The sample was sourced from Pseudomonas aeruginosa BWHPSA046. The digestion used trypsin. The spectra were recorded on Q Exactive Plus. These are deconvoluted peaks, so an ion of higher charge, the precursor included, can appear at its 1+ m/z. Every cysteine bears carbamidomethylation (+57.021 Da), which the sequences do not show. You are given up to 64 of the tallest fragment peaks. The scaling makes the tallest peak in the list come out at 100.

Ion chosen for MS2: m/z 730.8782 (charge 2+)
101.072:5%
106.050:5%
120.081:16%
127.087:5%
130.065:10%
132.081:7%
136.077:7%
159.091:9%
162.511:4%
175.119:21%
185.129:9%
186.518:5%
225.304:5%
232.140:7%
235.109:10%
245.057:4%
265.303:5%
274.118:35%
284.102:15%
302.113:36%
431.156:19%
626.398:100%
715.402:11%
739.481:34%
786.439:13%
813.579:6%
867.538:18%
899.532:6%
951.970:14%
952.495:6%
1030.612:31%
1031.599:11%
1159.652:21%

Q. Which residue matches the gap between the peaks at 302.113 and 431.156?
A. Observed 129.043, residue mass 129.043, matched to glutamate (E).

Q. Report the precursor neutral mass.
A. 1459.742 Da, from (m/z − 1.00728) × 2.

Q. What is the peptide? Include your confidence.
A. DWEYQLPALLGR
Reliability: 99%

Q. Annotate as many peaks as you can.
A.
175.119,y1
232.140,y2
626.398,y6
739.481,y7
867.538,y8
1030.612,y9
1159.652,y10
302.113,b2
431.156,b3
284.102,b2-H2O
274.118,a2
185.129,int(AL)
101.072,immonium Q
136.077,immonium Y
159.091,immonium W

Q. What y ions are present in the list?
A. y1, y2, y6, y7, y8, y9 and y10.

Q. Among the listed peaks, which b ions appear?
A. b2 and b3.

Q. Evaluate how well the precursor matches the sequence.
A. The expected m/z is 730.8803, making the error -2.8 ppm.